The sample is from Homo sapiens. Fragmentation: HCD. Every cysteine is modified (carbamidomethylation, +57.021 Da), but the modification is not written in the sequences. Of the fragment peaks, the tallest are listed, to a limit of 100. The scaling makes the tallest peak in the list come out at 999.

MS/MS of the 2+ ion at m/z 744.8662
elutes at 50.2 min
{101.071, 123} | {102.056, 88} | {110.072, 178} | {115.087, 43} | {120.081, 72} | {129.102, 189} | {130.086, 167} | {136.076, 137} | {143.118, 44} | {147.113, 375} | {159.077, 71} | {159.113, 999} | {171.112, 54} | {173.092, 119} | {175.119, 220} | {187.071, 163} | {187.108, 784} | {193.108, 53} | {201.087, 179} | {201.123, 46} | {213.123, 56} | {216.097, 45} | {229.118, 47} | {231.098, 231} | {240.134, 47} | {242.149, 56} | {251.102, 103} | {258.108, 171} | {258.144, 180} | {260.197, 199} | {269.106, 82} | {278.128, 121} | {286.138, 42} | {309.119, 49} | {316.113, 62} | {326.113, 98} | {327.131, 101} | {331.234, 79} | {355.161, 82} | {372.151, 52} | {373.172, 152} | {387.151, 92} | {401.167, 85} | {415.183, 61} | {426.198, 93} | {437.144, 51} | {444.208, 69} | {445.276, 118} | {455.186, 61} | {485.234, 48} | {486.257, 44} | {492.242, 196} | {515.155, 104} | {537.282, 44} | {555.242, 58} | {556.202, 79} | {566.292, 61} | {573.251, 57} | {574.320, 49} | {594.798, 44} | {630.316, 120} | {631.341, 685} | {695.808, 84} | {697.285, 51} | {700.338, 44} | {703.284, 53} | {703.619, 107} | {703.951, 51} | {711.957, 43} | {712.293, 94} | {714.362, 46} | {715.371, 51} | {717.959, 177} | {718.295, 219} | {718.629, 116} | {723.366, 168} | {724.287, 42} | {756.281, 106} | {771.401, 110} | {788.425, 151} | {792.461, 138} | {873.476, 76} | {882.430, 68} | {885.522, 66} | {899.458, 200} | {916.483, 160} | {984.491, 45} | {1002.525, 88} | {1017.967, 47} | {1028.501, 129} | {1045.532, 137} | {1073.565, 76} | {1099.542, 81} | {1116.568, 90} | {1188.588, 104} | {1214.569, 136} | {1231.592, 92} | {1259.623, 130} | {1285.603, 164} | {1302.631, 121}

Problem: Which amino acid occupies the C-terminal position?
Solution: The residue is lysine (K).

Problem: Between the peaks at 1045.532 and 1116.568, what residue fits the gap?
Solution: Observed difference: 71.036. Matching residue: alanine (A). Residue mass: 71.037.

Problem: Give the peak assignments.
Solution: 147.113 -> y1 +K, 260.197 -> y2 +L, 331.234 -> y3 +A, 445.276 -> y4 +N, 574.320 -> y5 +E, 631.341 -> y6 +G, 788.425 -> y7 +R[+0.9840], 916.483 -> y8 +Q, 1045.532 -> y9 +E, 1116.568 -> y10 +A, 1231.592 -> y11 +D, 1302.631 -> y12 +A, 187.108 -> b2 +SV, 258.144 -> b3 +A, 373.172 -> b4 +D, 444.208 -> b5 +A, 573.251 -> b6 +E, 129.102 -> y1-18, 130.086 -> y1-17, 771.401 -> y7-17, 899.458 -> y8-17, 1028.501 -> y9-17, 1099.542 -> y10-17, 1214.569 -> y11-17, 1285.603 -> y12-17, 240.134 -> b3-18, 355.161 -> b4-18, 426.198 -> b5-18, 555.242 -> b6-18, 159.113 -> a2, 143.118 -> internal-VA-28, 159.077 -> internal-AD-28, 171.112 -> internal-VA, 173.092 -> internal-AE-28, 187.071 -> internal-AD, 201.087 -> internal-AE, 258.108 -> internal-EQ, 286.138 -> internal-VAD, 316.113 -> internal-DAE, 372.151 -> internal-GENA, 387.151 -> internal-ADAE, 101.071 -> immonium Q, 102.056 -> immonium E

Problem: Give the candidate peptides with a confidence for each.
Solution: SVADAEQR[+0.9840]GENALK
Posterior probability: 0.98
Other possibilities: none close

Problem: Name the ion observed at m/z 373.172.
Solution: The ion observed at m/z 373.172 is b4. It represents the first 4 residues (SVAD), charge 1+.

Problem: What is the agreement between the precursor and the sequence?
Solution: Expected m/z 744.8681; deviation -2.5 ppm.